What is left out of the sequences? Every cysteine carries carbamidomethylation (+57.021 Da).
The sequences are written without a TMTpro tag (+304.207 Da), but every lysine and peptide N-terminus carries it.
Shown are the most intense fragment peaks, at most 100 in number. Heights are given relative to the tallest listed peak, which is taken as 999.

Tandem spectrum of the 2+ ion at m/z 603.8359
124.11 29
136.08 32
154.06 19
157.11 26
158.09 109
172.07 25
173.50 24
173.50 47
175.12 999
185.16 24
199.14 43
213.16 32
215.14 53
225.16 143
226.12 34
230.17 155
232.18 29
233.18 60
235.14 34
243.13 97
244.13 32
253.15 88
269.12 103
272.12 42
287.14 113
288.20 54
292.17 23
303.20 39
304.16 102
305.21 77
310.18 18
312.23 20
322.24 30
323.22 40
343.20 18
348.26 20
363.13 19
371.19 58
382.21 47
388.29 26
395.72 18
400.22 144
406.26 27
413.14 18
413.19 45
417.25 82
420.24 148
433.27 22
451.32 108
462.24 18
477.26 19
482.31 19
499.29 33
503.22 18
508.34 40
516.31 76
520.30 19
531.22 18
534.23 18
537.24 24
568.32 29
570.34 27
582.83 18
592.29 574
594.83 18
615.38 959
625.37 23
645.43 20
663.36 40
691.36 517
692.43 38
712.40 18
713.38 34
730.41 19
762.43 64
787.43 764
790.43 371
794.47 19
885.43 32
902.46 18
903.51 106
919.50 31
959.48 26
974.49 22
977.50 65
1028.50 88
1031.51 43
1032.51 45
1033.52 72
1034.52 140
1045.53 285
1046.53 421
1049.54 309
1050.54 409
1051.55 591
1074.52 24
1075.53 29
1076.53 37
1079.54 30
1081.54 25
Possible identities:
* DGDVVLER: 99%
Mass error: -0.3 ppm; Bonds covered: 7 of 7; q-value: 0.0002; Neutral mass: 1205.657 Da; Order not shown by the fragments: none
Assignments:
175.12 y1
615.38 y5
787.43 y7
592.29 b3
691.36 b4
790.43 b5
420.24 b1
400.22 y3-NH3
287.14 y2-NH3
158.09 y1-NH3
903.51 b6
304.16 y2
243.13 LE internal
417.25 y3
305.21 tag ion
516.31 y4
762.43 a5
371.19 GDVV internal
215.14 LE-CO internal
199.14 VV internal
272.12 GDV internal
663.36 a4
713.38 y6-NH3
499.29 y4-NH3
213.16 VL internal
157.11 y1-H2O
185.16 VL-CO internal
312.23 VVL internal
477.26 b2
730.41 y6
594.83 precursor-H2O++
712.40 y6-H2O

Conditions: Species of origin: Rattus norvegicus. Sample conditions: material: whole brain. Peptides were produced with trypsin as the protease. The measurements used Orbitrap Fusion as the mass spectrometer and HCD for fragmentation.